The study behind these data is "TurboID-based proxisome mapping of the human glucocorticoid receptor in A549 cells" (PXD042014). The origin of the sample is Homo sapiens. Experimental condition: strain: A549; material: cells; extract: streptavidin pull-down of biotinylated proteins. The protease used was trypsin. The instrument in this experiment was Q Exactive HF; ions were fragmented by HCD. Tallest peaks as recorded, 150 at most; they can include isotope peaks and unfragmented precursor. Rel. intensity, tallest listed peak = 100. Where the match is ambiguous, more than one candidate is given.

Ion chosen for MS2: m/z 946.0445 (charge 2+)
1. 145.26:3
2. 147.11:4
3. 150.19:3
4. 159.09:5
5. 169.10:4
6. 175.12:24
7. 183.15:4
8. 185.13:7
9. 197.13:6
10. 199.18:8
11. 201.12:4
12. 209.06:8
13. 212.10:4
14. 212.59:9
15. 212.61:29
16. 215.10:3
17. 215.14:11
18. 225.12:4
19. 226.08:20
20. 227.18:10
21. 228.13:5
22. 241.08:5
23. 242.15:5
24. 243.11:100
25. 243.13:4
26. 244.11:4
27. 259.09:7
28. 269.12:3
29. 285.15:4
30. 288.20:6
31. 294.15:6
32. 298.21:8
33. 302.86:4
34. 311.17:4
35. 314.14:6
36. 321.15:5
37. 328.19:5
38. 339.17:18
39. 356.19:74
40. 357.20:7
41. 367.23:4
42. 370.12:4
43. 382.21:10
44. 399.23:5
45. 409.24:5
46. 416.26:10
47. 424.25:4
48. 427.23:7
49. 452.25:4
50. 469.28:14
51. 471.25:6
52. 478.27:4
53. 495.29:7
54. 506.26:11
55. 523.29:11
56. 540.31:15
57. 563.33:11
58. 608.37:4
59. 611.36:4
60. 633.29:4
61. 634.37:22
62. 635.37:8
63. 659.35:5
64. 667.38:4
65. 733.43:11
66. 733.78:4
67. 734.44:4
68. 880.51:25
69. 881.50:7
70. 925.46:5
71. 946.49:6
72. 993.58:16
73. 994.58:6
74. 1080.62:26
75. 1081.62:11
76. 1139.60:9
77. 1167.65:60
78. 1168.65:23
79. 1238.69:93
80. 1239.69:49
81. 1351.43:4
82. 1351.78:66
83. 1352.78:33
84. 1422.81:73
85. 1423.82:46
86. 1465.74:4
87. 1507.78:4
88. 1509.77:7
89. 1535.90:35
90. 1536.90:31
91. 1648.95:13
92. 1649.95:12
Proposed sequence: NQLLAIASSLFVAFQLR
Confidence in the match: 0.99
Modified residues: none
Formula: C88H143N23O23
Theoretical neutral mass: 1890.0727 Da
Matched intensity: 79%
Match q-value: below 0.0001
Protein: Propionyl-CoA carboxylase alpha chain, mitochondrial (PCCA, P05165)
Position in protein: 523-539
Order not shown by the fragments: N1-Q2
Annotation: 175.12 is y(1); 185.13 is int(LA); 199.18 is int(LL-28); 201.12 is int(SL); 226.08 is b(2)-17; 227.18 is int(LL); 242.15 is int(QL); 243.11 is b(2); 244.11 is b(2) 13C; 288.20 is y(2); 298.21 is int(LLA); 339.17 is b(3)-17; 356.19 is b(3); 357.20 is b(3) 13C; 399.23 is y(3)-17; 416.26 is y(3); 452.25 is b(4)-17; 469.28 is b(4); 523.29 is b(5)-17; 540.31 is b(5); 563.33 is y(4); 634.37 is y(5); 635.37 is y(5) 13C; 667.38 is y(12)-18(2+); 733.43 is y(6); 734.44 is y(6) 13C; 880.51 is y(7); 881.50 is y(7) 13C; 993.58 is y(8); 994.58 is y(8) 13C; 1080.62 is y(9); 1081.62 is y(9) 13C; 1167.65 is y(10); 1168.65 is y(10) 13C; 1238.69 is y(11); 1239.69 is y(11) 13C; 1351.78 is y(12); 1352.78 is y(12) 13C; 1422.81 is y(13); 1423.82 is y(13) 13C; 1535.90 is y(14); 1536.90 is y(14) 13C; 1648.95 is y(15); 1649.95 is y(15) 13C